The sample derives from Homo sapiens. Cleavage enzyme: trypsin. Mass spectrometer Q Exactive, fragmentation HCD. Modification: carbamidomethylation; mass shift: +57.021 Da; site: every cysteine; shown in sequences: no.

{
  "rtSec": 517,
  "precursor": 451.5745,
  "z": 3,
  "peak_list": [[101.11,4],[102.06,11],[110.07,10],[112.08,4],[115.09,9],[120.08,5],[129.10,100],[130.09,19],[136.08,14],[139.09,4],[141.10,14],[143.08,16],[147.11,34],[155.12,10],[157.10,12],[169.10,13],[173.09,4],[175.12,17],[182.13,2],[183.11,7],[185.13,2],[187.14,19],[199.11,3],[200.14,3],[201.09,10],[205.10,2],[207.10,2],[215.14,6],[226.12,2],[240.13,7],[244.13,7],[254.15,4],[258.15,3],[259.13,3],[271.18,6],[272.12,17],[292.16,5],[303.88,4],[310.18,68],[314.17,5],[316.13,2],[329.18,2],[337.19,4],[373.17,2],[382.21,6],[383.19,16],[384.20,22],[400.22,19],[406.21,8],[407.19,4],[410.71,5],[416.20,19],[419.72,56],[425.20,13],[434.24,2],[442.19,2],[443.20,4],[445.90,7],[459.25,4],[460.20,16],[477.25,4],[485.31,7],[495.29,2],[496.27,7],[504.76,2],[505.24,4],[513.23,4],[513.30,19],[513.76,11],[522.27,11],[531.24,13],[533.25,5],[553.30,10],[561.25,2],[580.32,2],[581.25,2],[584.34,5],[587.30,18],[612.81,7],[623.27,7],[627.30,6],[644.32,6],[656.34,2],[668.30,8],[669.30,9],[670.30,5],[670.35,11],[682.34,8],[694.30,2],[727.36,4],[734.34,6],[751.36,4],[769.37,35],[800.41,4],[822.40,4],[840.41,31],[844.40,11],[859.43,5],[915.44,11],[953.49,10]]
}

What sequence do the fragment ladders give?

The precursor's neutral mass is 1351.702 Da, given m/z 451.5745 and charge 3+.

The y-ion series, read from the C-terminus, with a start of 19.018 (water plus a proton):
y1 147.11: +128.09 = K
y2 310.18: +163.07 = Y
y3 425.20: +115.02 = D
y4 553.30: +128.10 = K
y5 682.34: +129.04 = E
y6 769.37: +87.03 = S
y7 840.41: +71.04 = A
y8 953.49: +113.08 = L/I
The gap from the last y ion to the whole peptide (MH+) is 399.22, which corresponds to an unresolved gap

The b series is read from the N-terminus and starts from a proton (1.007):
b2 200.14: +199.13 = perhaps A + K (order unknown)
b3 271.18: +71.04 = A
b4 400.22: +129.04 = E
b5 513.30: +113.08 = L/I
b6 584.34: +71.04 = A
b8 800.41: +216.07 = perhaps D + T, or E + S (order unknown)

Result: {199.13}AELASEKDYK, incomplete where a mass is shown. Any L could be I.

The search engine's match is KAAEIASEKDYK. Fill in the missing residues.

Gap 199.13 -> KA (199.132)
Calculated mass 1351.698 Da; observed 1351.702 Da.

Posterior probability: 0.99
Peak assignments:
a1 101.11
E immonium 102.06
y1-H2O 129.10
y1-NH3 130.09
Y immonium 136.08
y1 147.11
b2-H2O 182.13
b2-NH3 183.11
b2 200.14
b3-NH3 254.15
b3 271.18
internal AAE 272.12
y2-H2O 292.16
y2 310.18
internal AEI 314.17
internal EKD 373.17
b4-H2O 382.21
b4-NH3 383.19
b4 400.22
y3-H2O 407.19
y3 425.20
prec-NH3^3 445.90
internal SEKD 460.20
y8^2 477.25
a5 485.31
b5-H2O 495.29
b5-NH3 496.27
b5 513.30
b10-NH3^2 513.76
b10^2 522.27
y9-NH3^2 533.25
y4 553.30
b6 584.34
y11^2 612.81
y5 682.34
y6-H2O 751.36
y6 769.37
b8 800.41
y7-H2O 822.40
y7 840.41
y8 953.49